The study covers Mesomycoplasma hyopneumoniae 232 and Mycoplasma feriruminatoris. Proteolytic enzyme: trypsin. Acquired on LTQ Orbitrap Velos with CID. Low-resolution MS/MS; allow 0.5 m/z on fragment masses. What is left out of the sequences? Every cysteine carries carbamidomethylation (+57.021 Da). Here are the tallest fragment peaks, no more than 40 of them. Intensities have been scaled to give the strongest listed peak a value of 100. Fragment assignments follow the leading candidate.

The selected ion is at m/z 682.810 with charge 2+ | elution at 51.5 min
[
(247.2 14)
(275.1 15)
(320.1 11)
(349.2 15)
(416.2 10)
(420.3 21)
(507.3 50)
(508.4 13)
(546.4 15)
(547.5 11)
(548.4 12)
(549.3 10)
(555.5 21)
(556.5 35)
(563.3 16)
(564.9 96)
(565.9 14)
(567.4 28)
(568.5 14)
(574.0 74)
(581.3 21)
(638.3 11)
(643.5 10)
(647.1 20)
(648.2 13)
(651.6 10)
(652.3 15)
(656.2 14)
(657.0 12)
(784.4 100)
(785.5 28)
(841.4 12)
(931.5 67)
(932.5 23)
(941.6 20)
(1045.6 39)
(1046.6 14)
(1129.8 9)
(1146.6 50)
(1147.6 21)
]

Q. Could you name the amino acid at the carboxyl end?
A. K (lysine).

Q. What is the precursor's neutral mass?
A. That works out to 1363.605 Da: (m/z − 1.00728) × 2.

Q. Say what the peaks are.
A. y3 +TTK at 349.2, y4 +A at 420.3, y5 +S at 507.3, y7 +NY at 784.4, y8 +F at 931.5, y9 +N at 1045.6, y10 +T at 1146.6, y10^2+ at 574.0, b3 +SMT at 320.1, b5 +NF at 581.3, y6-18 at 652.3, y10-18^2+ at 564.9, b4-18 at 416.2, b5-18 at 563.3, b7-17 at 841.4, y5 isotope at 508.4, y7 isotope at 785.5, y8 isotope at 932.5, y9 isotope at 1046.6, y10 isotope at 1147.6

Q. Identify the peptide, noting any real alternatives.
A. SMTNFNYSATTK (99%)

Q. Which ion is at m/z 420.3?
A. What appears at m/z 420.3 is y4, namely the last 4 residues (ATTK), charge 1+.

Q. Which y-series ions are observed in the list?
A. y3, y4, y5, y7, y8, y9 and y10.

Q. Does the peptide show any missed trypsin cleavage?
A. Missed cleavages: none.